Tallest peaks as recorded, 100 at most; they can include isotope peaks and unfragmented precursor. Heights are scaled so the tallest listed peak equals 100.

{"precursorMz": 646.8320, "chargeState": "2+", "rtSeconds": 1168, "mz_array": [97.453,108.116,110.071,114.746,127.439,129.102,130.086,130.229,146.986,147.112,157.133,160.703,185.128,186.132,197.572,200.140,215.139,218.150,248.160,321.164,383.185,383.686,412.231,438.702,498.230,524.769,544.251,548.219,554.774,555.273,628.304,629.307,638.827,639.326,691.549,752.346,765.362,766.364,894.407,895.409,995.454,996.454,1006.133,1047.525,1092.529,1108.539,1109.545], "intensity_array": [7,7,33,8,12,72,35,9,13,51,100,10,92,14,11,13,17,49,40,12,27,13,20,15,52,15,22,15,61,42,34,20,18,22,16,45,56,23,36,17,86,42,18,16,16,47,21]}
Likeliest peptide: AILTEHSEGHAK (prob. 0.99)
Elemental formula: C55H89N17O19; Theoretical neutral mass: 1291.6521 Da; Precursor mass error: -2.0 ppm; Bond coverage: 8 of 11; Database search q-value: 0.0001
Peaks accounted for: imm H = 110.07 | y1-H2O = 129.10 | y1-NH3 = 130.09 | y1 = 147.11 | a2 = 157.13 | b2 = 185.13 | b2 M+1 = 186.13 | y2-H2O = 200.14 | LT internal = 215.14 | y2 = 218.15 | y7(2+) = 383.19 | y7(2+) M+1 = 383.69 | y4 = 412.23 | y8-H2O(2+) = 438.70 | y9(2+) = 498.23 | y10(2+) = 554.77 | y10(2+) M+1 = 555.27 | y6 = 628.30 | y6 M+1 = 629.31 | y7 = 765.36 | y7 M+1 = 766.36 | y8 = 894.41 | y8 M+1 = 895.41 | y9 = 995.45 | y9 M+1 = 996.45 | y10 = 1108.54 | y10 M+1 = 1109.55

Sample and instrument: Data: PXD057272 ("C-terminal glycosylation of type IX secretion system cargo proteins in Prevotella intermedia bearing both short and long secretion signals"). Species of origin: Prevotella intermedia ATCC 25611 = DSM 20706. Recorded for this sample: strain: ATCC 25611; medium: brain-heart infusion and tryptic soy broth with hemin, vitamin K and cysteine; time: 24 h growth. Protein digestion was performed with trypsin. MS/MS acquired on Orbitrap Fusion Lumos.